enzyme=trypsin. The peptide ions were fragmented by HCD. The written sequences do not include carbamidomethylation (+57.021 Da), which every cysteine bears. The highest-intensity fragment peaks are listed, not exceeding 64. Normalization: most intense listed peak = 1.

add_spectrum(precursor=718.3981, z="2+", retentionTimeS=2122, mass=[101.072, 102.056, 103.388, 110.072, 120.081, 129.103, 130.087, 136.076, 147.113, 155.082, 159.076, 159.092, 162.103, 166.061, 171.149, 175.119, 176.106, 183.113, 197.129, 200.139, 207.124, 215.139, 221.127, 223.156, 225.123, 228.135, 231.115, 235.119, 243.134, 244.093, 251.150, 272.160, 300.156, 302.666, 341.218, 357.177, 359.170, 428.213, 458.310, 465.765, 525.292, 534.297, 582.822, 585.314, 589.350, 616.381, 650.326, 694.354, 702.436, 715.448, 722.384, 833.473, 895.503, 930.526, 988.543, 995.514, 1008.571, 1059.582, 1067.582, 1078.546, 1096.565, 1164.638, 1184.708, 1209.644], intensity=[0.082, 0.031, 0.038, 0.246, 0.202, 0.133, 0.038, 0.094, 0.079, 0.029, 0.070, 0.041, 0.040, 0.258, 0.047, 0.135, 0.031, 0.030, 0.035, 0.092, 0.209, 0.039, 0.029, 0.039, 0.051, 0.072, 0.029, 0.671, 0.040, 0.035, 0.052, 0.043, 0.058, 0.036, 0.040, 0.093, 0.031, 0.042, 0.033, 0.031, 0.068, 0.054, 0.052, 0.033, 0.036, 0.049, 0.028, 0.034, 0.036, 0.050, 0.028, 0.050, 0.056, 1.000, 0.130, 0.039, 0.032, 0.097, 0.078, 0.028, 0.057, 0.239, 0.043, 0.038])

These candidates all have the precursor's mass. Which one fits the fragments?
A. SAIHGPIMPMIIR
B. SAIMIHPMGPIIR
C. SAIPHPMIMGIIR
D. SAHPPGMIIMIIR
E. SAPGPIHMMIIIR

Result: C, SAIPHPMIMGIIR. Match counts for b and y ions: 5 for A, 5 for B, 13 for C, 2 for D and 2 for E.

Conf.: 0.99
Explained peaks: {"175.12": "y1", "458.31": "y4", "589.35": "y5", "702.44": "y6", "833.47": "y7", "930.53": "y8", "465.77": "y8²⁺", "1067.58": "y9", "534.30": "y9²⁺", "1164.64": "y10", "582.82": "y10²⁺", "159.08": "b2", "272.16": "b3", "585.31": "b6-H2O", "110.07": "immonium H"}